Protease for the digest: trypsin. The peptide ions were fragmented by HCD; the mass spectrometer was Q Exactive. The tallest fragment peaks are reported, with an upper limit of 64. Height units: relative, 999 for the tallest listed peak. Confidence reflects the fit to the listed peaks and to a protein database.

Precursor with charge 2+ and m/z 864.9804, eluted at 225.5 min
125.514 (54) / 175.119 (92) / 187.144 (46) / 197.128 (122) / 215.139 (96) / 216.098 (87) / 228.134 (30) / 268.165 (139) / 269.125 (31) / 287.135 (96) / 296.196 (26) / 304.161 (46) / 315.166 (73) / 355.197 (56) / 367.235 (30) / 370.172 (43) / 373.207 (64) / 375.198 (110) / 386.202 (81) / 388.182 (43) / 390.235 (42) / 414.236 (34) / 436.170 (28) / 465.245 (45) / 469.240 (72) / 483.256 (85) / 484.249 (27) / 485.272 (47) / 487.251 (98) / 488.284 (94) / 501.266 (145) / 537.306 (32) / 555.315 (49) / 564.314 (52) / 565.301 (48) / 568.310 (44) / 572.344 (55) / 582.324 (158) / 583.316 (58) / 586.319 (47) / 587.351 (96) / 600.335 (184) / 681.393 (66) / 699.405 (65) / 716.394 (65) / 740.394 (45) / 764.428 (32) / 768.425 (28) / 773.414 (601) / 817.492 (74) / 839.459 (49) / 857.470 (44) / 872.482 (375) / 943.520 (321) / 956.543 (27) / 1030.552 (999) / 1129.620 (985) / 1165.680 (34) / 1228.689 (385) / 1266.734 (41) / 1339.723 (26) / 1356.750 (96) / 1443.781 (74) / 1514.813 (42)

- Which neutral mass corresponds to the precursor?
  1727.946 Da, where the mass equals 2 times (m/z − 1.00728).

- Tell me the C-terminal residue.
  Arginine (R)

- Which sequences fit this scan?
  LTASQVVSAVGEVLAER - 99%

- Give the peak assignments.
  - y1, 175.119
- a2, 187.144
- b2-H2O, 197.128
- b2, 215.139
- internal SQ, 216.098
- internal QV, 228.134
- b3-H2O, 268.165
- y2-NH3, 287.135
- y2, 304.161
- internal SQV, 315.166
- b4-H2O, 355.197
- b4, 373.207
- y3, 375.198
- internal ASQV, 386.202
- internal TASQ, 388.182
- internal SQVV, 414.236
- b5-H2O, 483.256
- y4, 488.284
- b5, 501.266
- a6, 572.344
- b6-H2O, 582.324
- y5, 587.351
- b6, 600.335
- b7-H2O, 681.393
- b7, 699.405
- y6, 716.394
- b8-H2O, 768.425
- y7, 773.414
- b9-H2O, 839.459
- b9, 857.470
- y8, 872.482
- y9, 943.520
- b10, 956.543
- y10, 1030.552
- y11, 1129.620
- y12, 1228.689
- y13-NH3, 1339.723
- y13, 1356.750
- y14, 1443.781
- y15, 1514.813

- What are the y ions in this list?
  y1, y2, y3, y4, y5, y6, y7, y8, y9, y10, y11, y12, y13, y14 and y15.

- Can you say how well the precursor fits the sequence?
  From the calculated m/z, 864.9782, an error of +2.6 ppm follows.